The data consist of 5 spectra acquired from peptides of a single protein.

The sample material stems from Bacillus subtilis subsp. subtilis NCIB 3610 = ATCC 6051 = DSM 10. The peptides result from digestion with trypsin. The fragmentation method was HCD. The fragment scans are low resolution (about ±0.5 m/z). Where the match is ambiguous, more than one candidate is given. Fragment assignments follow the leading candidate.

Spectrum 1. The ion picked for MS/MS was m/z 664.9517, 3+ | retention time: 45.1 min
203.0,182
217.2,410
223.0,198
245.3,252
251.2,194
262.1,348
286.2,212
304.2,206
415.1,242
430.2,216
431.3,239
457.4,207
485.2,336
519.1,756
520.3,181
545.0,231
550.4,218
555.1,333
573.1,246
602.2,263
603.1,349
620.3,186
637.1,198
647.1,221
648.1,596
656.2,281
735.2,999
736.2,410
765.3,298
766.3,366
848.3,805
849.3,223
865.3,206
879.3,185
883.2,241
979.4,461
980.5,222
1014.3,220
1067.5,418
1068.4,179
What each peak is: a(2) (203.0), y(3)-NH3 (415.1), y(4) (519.1), y(4) isotope (520.3), b(6)-H2O or b(10)++ (573.1), y(10)++ (620.3), y(5) (648.1), y(6) (735.2), y(6) isotope (736.2), y(7) (848.3), y(7) isotope (849.3), b(8) (883.2), y(8) (979.4), y(8) isotope (980.5), b(9) (1014.3)
Putative IDs: {"ETGMTAYEMMLSESQER": "very high"}

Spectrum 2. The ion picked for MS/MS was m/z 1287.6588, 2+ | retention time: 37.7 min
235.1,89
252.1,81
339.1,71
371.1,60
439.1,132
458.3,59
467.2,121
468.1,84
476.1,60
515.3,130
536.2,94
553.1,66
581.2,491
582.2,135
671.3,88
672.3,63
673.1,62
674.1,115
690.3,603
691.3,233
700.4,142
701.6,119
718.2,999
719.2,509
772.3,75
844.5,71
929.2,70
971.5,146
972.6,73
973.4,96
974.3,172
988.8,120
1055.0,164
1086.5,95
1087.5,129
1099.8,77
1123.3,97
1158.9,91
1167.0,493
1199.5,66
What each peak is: a(4) (439.1), y(4) (458.3), b(4) (467.2), y(5) (515.3), a(5) (553.1), b(5) (581.2), b(5) isotope (582.2), y(7) (671.3), a(6) (690.3), b(6) (718.2), b(6) isotope (719.2), y(19)++ (929.2), y(11) (971.5), y(11) isotope (972.6), b(9) (973.4), b(10) (1086.5), b(22)++ (1087.5), y(12) (1099.8), y(22)++ (1123.3), y(23)++ (1167.0)
Putative IDs: {"IESHNHPSALEPYQGAATGVGGIIR": "very high"}

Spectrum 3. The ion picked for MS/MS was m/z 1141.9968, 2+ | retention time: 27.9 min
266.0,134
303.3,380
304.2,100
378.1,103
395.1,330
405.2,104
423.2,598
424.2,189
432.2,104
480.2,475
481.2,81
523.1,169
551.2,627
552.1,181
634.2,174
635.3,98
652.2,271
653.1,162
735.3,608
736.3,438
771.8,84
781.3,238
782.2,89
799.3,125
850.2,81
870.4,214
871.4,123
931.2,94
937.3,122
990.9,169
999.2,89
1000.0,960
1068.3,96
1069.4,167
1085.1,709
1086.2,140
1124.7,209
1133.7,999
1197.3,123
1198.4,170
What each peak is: y(2) (303.3), a(4) (395.1), b(4)-H2O (405.2), b(4) (423.2), b(4) isotope (424.2), y(3) (432.2), b(5) (480.2), b(5) isotope (481.2), a(6) (523.1), b(6) (551.2), b(6) isotope (552.1), b(7)-H2O (634.2), b(7) (652.2), y(6) (735.3), b(8)-H2O (781.3), b(8)-H2O isotope (782.2), b(8) (799.3), y(7) (850.2), b(9) (870.4), b(9) isotope (871.4), y(17)++ (931.2), y(8) (937.3), y(9) (1068.3), y(10) (1197.3)
Putative IDs: {"DGIHGATFASEEMSDSSEEKR": "very high"}

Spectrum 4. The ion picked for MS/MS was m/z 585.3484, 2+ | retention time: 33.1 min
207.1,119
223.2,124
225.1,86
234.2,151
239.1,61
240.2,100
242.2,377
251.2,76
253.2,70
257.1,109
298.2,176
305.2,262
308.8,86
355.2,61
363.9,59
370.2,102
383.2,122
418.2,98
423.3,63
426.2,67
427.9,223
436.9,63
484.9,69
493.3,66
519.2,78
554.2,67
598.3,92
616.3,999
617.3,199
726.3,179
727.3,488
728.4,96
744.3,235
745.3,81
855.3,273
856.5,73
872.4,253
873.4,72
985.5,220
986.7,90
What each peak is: y(2) (234.2), y(5)-H2O++ (251.2), b(3) (298.2), y(3) (305.2), y(6)++ (308.8), y(4) (418.2), b(4) (426.2), y(8)-H2O++ (427.9), y(8)++ (436.9), y(9)++ (493.3), y(5) (519.2), b(5) (554.2), y(6)-H2O (598.3), y(6) (616.3), y(6) isotope (617.3), y(7)-NH3 (727.3), y(7)-NH3 isotope (728.4), y(7) (744.3), y(7) isotope (745.3), y(8)-NH3 (855.3), y(8)-NH3 isotope (856.5), y(8) (872.4), y(8) isotope (873.4), y(9) (985.5), y(9) isotope (986.7)
Putative IDs: {"ALLQQPTIASK": "very high"}

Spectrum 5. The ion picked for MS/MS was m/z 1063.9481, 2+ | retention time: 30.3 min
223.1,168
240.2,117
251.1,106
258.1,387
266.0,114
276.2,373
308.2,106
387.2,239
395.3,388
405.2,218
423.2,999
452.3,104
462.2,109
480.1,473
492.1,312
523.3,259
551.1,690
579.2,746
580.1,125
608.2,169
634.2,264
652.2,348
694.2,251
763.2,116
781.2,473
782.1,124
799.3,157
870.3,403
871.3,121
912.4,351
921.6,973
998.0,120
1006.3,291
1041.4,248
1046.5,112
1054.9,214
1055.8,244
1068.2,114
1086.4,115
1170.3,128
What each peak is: a(3) (258.1), y(2) (276.2), y(3) or b(4)-H2O (405.2), b(4) (423.2), b(5)-H2O (462.2), b(5) (480.1), y(4) (492.1), a(6) (523.3), b(6) (551.1), y(5) (579.2), y(5) isotope (580.1), b(12)++ (608.2), b(7)-H2O (634.2), b(7) (652.2), y(6) (694.2), y(7)-H2O (763.2), y(7) (781.2), y(7) isotope (782.1), b(8) (799.3), b(9) (870.3), b(9) isotope (871.3), y(8) (912.4), y(17)++ (921.6), y(19)++ (1006.3), y(9) (1041.4), p-H2O++ (1054.9), b(11) (1086.4), y(10) (1170.3)
Putative IDs: {"DGIHGATFASEEMSDSSEEK": "very high"}

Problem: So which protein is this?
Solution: Phosphoribosylformylglycinamidine synthase subunit PurL (purL, P12042).

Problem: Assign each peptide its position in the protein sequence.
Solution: IESHNHPSALEPYQGAATGVGGIIR (97-121), DGIHGATFASEEMSDSSEEK (221-240), DGIHGATFASEEMSDSSEEKR (221-241), ETGMTAYEMMLSESQER (305-321), ALLQQPTIASK (413-423).

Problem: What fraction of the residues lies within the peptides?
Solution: Out of 742 residues, 74; that is 10%.